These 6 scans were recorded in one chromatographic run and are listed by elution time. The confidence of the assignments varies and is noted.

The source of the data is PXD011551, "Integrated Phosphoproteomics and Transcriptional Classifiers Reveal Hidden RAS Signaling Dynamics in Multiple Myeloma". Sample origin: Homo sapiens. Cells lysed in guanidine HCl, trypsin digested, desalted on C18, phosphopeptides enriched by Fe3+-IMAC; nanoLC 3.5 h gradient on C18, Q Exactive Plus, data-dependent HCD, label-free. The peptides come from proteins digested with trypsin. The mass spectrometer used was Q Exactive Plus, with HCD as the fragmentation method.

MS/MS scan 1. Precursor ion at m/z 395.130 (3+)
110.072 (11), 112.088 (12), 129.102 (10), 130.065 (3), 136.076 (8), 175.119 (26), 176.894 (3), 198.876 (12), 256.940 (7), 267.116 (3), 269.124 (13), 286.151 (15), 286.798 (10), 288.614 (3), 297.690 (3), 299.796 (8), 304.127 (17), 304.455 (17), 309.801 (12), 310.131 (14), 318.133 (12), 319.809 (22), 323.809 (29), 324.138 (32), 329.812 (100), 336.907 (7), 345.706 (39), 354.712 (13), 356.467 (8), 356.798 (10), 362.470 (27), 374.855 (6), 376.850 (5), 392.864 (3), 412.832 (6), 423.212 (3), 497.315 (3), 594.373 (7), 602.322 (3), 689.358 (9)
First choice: not identified

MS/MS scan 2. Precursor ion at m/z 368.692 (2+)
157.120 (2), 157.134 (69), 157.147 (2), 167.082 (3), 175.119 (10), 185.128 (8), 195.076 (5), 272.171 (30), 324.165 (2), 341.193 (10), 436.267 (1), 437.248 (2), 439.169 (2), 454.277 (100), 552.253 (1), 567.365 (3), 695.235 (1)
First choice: none found

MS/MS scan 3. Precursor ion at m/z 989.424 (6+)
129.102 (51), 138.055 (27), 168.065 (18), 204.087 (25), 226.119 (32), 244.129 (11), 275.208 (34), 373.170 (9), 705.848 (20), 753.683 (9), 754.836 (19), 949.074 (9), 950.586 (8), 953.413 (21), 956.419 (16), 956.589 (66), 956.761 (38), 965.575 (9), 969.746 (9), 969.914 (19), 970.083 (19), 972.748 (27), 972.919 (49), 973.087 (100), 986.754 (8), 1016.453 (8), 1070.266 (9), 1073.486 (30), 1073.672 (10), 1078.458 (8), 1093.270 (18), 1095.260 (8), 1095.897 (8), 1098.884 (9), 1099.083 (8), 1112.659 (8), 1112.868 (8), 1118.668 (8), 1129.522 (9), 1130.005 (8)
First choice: no reliable match

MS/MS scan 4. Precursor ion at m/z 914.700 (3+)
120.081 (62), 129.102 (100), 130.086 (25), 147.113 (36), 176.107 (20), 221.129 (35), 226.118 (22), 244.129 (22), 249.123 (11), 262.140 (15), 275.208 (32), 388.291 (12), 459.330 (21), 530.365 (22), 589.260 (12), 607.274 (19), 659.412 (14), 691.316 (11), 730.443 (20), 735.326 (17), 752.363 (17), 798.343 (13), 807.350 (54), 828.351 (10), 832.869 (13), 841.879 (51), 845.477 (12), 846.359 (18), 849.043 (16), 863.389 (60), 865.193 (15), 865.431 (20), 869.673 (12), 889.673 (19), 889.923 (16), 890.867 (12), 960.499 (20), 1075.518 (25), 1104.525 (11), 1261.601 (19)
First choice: no peptide assigned

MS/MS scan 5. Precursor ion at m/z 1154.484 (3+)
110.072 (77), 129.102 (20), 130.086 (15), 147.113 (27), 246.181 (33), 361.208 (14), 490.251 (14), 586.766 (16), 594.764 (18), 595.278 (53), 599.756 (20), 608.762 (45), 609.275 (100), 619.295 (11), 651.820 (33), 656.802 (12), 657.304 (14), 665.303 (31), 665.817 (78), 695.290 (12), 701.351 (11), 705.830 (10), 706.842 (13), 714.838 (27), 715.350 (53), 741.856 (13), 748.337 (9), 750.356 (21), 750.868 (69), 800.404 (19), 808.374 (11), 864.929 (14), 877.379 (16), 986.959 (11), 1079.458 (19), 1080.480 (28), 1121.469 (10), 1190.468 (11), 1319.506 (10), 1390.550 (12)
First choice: none found

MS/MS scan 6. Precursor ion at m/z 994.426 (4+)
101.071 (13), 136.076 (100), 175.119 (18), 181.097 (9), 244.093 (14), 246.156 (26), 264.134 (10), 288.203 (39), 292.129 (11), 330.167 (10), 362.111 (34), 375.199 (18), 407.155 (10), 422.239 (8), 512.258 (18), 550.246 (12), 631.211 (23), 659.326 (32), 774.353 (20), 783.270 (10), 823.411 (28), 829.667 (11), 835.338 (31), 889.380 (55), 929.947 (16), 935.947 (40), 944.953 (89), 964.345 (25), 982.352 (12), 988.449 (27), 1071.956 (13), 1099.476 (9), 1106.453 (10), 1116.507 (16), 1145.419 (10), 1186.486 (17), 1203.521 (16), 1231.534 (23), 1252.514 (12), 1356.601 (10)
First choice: no peptide assigned